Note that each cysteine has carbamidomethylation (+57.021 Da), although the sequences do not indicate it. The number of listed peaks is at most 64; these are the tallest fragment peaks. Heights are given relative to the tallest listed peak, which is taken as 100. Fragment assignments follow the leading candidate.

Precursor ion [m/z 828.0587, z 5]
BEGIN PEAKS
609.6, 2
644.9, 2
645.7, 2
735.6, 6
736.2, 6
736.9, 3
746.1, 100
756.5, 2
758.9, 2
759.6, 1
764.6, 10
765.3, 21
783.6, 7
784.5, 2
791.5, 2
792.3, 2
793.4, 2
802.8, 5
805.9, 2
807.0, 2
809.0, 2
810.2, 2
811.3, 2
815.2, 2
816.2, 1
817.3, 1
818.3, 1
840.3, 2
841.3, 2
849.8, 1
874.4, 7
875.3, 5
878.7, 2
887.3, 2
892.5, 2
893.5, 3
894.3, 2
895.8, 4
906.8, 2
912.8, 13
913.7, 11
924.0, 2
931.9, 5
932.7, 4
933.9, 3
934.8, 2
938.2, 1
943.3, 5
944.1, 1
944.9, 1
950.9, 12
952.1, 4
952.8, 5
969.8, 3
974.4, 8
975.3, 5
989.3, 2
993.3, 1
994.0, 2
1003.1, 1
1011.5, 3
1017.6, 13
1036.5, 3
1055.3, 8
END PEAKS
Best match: no peptide assigned
Measured neutral mass: 4135.257 Da

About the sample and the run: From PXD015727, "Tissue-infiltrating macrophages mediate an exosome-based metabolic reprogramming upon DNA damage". The biological source of the sample is Mus musculus. Conditions of this sample: run type: fraction series; material: bone marrow-derived macrophage conditioned medium; medium: serum-free medium; time: 24 hours culture; extract: SDS-PAGE gel slices, in-gel trypsin digest. Cleavage enzyme: trypsin. Measurements were performed with LTQ Orbitrap as the instrument. MS2 resolution: low (0.5 m/z tolerance).